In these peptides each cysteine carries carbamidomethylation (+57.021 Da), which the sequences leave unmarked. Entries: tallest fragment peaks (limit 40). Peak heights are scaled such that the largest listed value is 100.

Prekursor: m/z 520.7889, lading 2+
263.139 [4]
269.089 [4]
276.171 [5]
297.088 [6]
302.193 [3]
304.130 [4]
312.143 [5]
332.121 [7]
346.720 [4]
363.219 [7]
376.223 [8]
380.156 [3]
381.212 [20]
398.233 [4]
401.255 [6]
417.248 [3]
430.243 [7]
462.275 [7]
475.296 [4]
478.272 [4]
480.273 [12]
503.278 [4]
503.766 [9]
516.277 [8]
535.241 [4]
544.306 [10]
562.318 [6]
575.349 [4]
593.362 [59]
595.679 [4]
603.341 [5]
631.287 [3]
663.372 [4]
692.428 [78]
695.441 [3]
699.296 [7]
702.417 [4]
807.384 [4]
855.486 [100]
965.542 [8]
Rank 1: GQYVLVSFK
Confidence: very strong
Elemental formula: C50H77N11O13; Explained intensity: 70%; Source protein: Collagen-like protein (A0A8K1SSP5); Neutral mass: 1039.563 Da
Peak identities: 263.14 is int. YV, 276.17 is y(2)-H2O, 332.12 is b(3)-NH3, 346.72 is y(6)++, 376.22 is int. YVL, 381.21 is y(3), 462.28 is y(4)-H2O, 480.27 is y(4), 575.35 is y(5)-H2O, 593.36 is y(5), 692.43 is y(6), 855.49 is y(7), 965.54 is y(8)-H2O

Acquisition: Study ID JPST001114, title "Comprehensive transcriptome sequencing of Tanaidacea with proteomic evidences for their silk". Species of origin: Zeuxo ezoensis. Proteolysis: trypsin. Data acquired on timsTOF Pro.